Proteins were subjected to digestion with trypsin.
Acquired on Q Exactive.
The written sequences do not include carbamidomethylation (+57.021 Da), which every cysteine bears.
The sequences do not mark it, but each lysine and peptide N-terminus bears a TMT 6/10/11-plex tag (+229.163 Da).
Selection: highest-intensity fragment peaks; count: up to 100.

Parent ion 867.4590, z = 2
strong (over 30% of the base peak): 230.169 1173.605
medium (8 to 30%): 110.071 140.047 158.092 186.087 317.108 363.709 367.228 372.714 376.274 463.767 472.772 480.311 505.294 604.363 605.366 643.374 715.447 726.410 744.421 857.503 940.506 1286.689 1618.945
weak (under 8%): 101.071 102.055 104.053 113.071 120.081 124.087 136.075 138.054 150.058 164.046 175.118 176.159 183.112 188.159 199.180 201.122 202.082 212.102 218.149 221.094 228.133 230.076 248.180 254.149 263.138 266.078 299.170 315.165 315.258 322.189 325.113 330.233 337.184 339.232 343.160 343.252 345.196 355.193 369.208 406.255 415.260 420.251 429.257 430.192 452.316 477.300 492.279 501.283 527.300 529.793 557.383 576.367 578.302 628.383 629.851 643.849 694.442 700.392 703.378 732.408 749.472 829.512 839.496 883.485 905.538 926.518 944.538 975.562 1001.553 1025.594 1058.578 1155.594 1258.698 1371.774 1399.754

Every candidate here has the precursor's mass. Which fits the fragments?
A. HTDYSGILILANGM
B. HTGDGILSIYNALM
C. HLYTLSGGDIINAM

Pick C, HLYTLSGGDIINAM. Per candidate, the matched b and y ions number 2 for A, 5 for B and 16 for C.

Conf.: high
Fragment matches: 1173.61: b9; 230.17: whole tag; 744.42: b4; 857.50: b5; 643.37: b3; 480.31: b2; 317.11: internal SGGD; 367.23: b1; 186.09: internal NA; 158.09: internal NA-CO; 726.41: b4-H2O; 1286.69: b10; 110.07: imm H; 228.13: internal IN; 136.08: imm Y; 578.30: b9-H2O 2+; 839.50: b5-H2O; 944.54: b6; 529.79: b8 2+; 299.17: internal INA; 492.28: b7-H2O 2+; 221.09: y2; 700.39: b11 2+; 201.12: internal LS; 501.28: b7 2+; 150.06: y1; 1058.58: b8; 829.51: a5; 643.85: b10 2+; 202.08: internal SGG; 230.08: internal GGD; 1155.59: b9-H2O; 926.52: b6-H2O; 1258.70: a10; 339.23: a1; 1001.55: b7; 104.05: imm M; 315.17: internal LSGG; 452.32: a2; 183.11: internal LS-H2O; 343.16: internal GGDI